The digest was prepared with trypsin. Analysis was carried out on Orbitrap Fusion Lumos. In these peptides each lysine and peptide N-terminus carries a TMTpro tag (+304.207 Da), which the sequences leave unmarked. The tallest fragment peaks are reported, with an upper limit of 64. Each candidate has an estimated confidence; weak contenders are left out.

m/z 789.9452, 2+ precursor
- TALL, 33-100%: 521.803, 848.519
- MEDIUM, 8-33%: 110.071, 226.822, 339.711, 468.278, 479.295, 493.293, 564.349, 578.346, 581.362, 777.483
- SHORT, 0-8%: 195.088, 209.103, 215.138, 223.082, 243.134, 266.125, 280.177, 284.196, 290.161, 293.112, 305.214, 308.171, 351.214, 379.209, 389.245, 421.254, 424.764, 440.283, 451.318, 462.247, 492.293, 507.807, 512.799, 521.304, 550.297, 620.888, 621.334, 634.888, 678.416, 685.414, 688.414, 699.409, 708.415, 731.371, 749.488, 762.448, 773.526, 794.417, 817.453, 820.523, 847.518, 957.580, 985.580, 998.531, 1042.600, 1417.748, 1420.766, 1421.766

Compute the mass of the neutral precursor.
Neutral mass: 1577.876 Da; formula: (m/z − 1.00728) × 2.

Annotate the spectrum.
ion	m/z
y6	731.371
y9	998.531
b1	468.278
b2	581.362
b3	678.416
b4	777.483
b5	848.519
b6	985.580
b6^2	493.293
b7	1042.600
b7^2	521.803
b8^2	578.346
b9^2	634.888
b10^2	699.409
y2-H2O	293.112
b7-H2O^2	512.799
a1	440.283
a4	749.488
a5	820.523
a6	957.580
HG internal	195.088
AH internal	209.103
LE-CO internal	215.138
LE internal	243.134
AHG internal	266.125
GIL internal	284.196
VAH internal	308.171
AHGI internal	379.209
HGIL internal	421.254
PVAHG internal	462.247
imm H	110.071
tag ion	305.214

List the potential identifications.
YLPVAHGILEY
How sure: 99%

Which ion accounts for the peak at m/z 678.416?
m/z: 678.416 | Ion: b3 | Description: the first 3 residues (YLP), charge 1+

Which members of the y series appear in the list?
y6 and y9.

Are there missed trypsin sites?
None.